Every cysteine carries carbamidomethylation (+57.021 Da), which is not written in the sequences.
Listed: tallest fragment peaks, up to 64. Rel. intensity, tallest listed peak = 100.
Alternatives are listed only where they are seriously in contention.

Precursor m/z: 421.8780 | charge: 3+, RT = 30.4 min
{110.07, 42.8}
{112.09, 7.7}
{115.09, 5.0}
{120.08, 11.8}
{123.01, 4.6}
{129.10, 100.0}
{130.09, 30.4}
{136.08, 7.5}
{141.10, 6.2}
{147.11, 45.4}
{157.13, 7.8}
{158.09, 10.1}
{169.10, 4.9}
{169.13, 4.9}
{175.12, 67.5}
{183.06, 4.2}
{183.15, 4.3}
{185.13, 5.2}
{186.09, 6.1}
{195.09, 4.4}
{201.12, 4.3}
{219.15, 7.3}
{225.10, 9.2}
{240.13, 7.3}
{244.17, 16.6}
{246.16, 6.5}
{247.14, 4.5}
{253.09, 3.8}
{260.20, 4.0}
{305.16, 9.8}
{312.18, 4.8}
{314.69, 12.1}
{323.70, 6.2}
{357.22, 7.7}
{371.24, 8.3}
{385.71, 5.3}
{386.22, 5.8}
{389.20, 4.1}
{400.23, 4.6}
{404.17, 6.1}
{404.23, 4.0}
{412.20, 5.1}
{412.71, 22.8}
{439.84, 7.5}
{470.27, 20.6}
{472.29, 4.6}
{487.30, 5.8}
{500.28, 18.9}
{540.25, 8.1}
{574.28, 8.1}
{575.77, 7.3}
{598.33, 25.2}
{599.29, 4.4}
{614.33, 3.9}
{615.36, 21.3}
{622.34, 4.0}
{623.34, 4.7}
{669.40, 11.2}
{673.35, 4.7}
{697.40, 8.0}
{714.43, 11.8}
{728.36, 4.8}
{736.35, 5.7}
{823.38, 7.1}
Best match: IAGGAASHSEHAR
How sure: 0.99
Modifications: none | Theoretical neutral mass: 1262.6116 Da | Precursor error: +0.5 ppm | Backbone bonds with an ion: 7 of 12 | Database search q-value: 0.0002 | Measured neutral mass: 1262.612 Da | Order not shown by the fragments: G3-A6, S9-H11
Identified fragments:
175.12 → y1 +R
246.16 → y2 +A
599.29 → y5 +SEH
736.35 → y6 +H
823.38 → y7 +S
412.20 → y7++
540.25 → y11++
575.77 → y12++ +A
185.13 → b2 +IA
158.09 → y1-NH3
157.13 → a2
186.09 → internal AGG
110.07 → immonium H
112.09 → immonium R-NH3

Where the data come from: The enzyme used for digestion was trypsin. Acquisition: HCD on Orbitrap Exploris 480.